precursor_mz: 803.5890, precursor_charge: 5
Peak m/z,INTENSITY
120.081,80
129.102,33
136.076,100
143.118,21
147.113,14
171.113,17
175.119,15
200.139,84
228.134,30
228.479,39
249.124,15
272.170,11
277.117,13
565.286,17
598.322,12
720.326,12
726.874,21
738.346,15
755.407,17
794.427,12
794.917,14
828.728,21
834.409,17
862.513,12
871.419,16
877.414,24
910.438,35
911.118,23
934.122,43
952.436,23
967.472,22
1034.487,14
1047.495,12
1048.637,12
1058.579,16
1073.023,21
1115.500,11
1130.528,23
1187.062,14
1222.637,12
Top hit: NIFESFVDYVAVEQLDGDNKYDAGEHGLQEAEKGVK [90%]
Molecular formula: C177H265N45O62
Precursor mass error: +3.0 ppm
Protein match: Ubiquitin carboxyl-terminal hydrolase 7 (USP7, Q93009)
Residues: 359-394
Species: Homo sapiens
Order taken from the database: N1-I2, F3-F6, V7-D8, G17-D22, A23-E25, G27-V35
Fragment ions: {"Imm-F": 120.081, "y1-H2O": 129.102, "Imm-Y": 136.076, "int VA-CO": 143.118, "y1": 147.113, "int VA": 171.113, "a2": 200.139, "b2": 228.134, "int FE-CO": 249.124, "int FE": 277.117, "y11^2": 598.322, "b6-H2O": 720.326, "y14^2": 726.874, "b6": 738.346, "y23^3": 834.409, "y24^3": 877.414, "y25^3": 910.438, "y26^3": 934.122, "b8": 952.436, "y10": 1058.579, "y20^2": 1073.023, "b9": 1115.500, "y21^2": 1130.528, "y22^2": 1187.062}

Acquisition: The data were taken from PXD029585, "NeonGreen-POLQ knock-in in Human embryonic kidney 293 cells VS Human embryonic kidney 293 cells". This sample is of Homo sapiens origin. Conditions of this sample: strain: HEK-293T; material: nuclear extract; extract: mNeonGreen-Trap immunoprecipitation. Protease used: trypsin. Tandem mass spectra were obtained on Orbitrap Exploris 480 by means of HCD fragmentation.